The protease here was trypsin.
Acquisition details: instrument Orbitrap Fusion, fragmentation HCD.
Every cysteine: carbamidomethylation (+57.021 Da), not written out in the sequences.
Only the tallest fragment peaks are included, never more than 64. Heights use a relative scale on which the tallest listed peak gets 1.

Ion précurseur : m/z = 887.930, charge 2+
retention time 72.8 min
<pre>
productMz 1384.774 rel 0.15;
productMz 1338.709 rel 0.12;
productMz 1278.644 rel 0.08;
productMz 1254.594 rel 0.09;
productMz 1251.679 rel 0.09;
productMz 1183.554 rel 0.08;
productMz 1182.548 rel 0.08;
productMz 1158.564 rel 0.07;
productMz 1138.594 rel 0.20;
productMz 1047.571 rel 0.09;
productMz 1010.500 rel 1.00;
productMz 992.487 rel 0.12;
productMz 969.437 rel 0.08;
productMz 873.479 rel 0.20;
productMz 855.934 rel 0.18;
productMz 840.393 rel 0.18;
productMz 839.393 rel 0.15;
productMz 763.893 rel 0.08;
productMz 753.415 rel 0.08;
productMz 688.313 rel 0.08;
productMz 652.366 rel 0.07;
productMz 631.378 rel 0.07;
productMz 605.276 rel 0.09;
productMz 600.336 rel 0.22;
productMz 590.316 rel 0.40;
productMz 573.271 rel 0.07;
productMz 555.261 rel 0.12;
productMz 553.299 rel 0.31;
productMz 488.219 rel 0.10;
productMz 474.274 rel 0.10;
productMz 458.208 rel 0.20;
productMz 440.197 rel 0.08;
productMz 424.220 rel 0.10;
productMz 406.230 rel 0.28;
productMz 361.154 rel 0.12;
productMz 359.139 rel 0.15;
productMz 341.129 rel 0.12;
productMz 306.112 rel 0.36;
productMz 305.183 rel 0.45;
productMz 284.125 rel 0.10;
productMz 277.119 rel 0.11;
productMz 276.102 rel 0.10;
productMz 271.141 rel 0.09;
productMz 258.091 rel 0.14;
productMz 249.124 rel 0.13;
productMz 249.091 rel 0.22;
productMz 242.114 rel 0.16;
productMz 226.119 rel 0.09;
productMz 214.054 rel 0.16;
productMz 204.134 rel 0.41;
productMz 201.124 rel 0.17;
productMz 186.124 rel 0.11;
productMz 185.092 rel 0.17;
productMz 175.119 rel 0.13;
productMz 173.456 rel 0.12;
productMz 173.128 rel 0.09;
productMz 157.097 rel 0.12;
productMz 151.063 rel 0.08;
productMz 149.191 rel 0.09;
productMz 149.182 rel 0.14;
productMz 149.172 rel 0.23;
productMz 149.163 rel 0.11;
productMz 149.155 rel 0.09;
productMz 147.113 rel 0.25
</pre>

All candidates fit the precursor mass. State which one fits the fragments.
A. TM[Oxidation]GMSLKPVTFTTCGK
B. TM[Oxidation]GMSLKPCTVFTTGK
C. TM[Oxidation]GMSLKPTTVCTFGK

B

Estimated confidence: 99%
Matched peaks: {"y1": 147.113, "y2": 204.134, "y3": 305.183, "y4": 406.230, "y5": 553.299, "y6": 652.366, "y7": 753.415, "y9": 1010.500, "y10": 1138.594, "y11": 1251.679, "y12": 1338.709, "y14++": 763.893, "b2": 249.091, "b3": 306.112, "y2-H2O": 186.124, "y9-H2O": 992.487, "b2-CH4SO": 185.092, "b3-CH4SO": 242.114, "b6-CH4SO": 573.271, "b11-CH4SO": 1158.564, "precursor-CH4SO++": 855.934, "internal GMS-H2O": 258.091, "internal GMS": 276.102, "internal PCT-H2O": 341.129, "internal PCT": 359.139, "internal CTV": 361.154, "internal PCTV": 458.208, "internal PCTVF": 605.276}